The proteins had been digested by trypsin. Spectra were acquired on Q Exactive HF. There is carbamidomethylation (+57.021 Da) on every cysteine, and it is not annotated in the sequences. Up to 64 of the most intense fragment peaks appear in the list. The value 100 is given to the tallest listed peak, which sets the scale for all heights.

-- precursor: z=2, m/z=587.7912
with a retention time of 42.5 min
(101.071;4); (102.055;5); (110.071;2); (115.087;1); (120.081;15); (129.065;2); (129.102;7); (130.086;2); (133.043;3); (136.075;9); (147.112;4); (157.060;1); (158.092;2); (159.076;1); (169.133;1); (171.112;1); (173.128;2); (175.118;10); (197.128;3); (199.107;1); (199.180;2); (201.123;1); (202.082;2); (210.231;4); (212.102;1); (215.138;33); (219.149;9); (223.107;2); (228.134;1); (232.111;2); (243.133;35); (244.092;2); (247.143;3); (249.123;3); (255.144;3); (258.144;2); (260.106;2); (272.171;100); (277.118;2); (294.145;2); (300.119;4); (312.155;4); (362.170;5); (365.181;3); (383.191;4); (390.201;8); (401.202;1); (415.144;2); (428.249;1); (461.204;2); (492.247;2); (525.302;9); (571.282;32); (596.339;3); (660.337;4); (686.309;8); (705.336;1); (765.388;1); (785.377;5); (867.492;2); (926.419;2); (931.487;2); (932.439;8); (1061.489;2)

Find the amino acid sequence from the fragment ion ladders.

The precursor's neutral mass is 1173.568 Da, given m/z 587.7912 and charge 2+.

y ladder as read from the C-terminus, with water plus a proton (19.018) as the base:
y1 175.118: +156.100 = R
y2 272.171: +97.053 = P
y ion 571.282: +299.111 = a stretch of undetermined residues
y ion 686.309: +115.027 = D
y ion 785.377: +99.068 = V
y ion 932.439: +147.062 = F
y ion 1061.489: +129.050 = E
Whole peptide (MH+) minus the last y ion: 113.09 = L/I

b ladder from the N-terminus, baseline proton = 1.007:
b2 243.133: +242.126 = a gap consistent with E + L/I, or K + N
b3 390.201: +147.068 = F

Result: LEFVD<gap 299.111>PR, incomplete where a mass is shown. L stands for leucine or isoleucine, which have the same mass.

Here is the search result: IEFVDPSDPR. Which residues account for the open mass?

Gap 299.111 -> PSD (299.112)
Total: 1173.567 Da calculated, 1173.568 Da from the precursor.

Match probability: 99%
Assigned peaks: imm E (102.06), imm F (120.08), y1-NH3 (158.09), y1 (175.12), a2 (215.14), internal FV-CO (219.15), b2 (243.13), internal FV (247.14), internal EF-CO (249.12), y2-NH3 (255.14), y2 (272.17), internal EF (277.12), internal DPS (300.12), internal VDP (312.16), internal FVD (362.17), b3 (390.20), internal DPSD (415.14), y5 (571.28), y6 (686.31), y7 (785.38), y8 (932.44), y9 (1061.49)